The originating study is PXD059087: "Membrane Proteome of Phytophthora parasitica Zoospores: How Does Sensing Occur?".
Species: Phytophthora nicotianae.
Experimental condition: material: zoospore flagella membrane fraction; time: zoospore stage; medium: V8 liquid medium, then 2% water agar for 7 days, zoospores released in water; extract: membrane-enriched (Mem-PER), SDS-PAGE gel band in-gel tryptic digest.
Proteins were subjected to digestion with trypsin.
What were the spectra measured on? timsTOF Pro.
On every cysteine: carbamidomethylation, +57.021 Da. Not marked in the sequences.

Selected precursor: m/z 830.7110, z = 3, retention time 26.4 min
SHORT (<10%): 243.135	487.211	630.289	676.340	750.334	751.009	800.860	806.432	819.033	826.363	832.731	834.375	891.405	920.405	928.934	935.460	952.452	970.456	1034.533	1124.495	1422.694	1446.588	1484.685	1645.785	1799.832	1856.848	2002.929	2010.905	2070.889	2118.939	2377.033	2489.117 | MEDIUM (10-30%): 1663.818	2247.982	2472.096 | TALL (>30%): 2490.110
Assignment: IEEDFGSLDQ(deam)M(ox)KQEFNAAASSR
Probability correct: 50%
Runners-up: IEEDFGSLDQM(ox)KQ(deam)EFNAAASSR (prob. 50%)
Too few site-determining ions to place the modification firmly.
Fragment ions (first sequence):
243.135	b2
487.211	b4
676.340	y7
834.375	b14++
891.405	b8
920.405	y17-NH3++
928.934	y17++
952.452	y9
1124.495	y20++
1484.685	y13
1799.832	y16
1856.848	y17
2070.889	b18
2118.939	y19
2247.982	y20
2377.033	y21
2490.110	prec